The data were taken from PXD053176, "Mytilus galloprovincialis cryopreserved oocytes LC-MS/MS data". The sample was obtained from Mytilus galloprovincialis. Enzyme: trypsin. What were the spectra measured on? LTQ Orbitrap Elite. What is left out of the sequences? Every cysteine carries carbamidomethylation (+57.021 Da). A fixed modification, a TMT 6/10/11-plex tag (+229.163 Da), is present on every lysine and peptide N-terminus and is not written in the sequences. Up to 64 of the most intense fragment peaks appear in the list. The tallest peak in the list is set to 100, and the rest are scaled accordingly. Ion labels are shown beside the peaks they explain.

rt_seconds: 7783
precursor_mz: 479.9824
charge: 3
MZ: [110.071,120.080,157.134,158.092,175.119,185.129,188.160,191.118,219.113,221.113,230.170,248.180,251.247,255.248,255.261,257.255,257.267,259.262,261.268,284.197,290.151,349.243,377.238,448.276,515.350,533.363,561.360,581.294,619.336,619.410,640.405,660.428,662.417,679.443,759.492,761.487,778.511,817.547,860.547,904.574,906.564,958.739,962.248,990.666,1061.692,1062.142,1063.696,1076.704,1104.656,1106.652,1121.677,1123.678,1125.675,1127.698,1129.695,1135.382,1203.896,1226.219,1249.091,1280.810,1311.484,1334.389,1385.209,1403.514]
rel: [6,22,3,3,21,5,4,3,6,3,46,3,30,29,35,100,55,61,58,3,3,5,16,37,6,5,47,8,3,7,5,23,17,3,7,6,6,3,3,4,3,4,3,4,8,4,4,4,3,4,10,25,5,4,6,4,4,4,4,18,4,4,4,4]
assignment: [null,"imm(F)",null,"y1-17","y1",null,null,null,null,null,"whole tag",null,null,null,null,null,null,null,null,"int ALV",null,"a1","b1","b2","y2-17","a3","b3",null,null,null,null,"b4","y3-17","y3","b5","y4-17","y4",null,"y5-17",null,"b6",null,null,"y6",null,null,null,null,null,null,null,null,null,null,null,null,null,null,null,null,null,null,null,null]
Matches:
1. FALVVFKR [0.99]
Monoisotopic mass: 1436.9273 Da; Mass error: -1.4 ppm; Explained intensity: 33%; Backbone bonds with an ion: 7 of 7; From protein: Vitellogenin domain-containing protein (MGAL_10B068583, A0A8B6DJL7); Residues: 842-849; Protein's organism: Mytilus galloprovincialis; Stretches of unproven order: none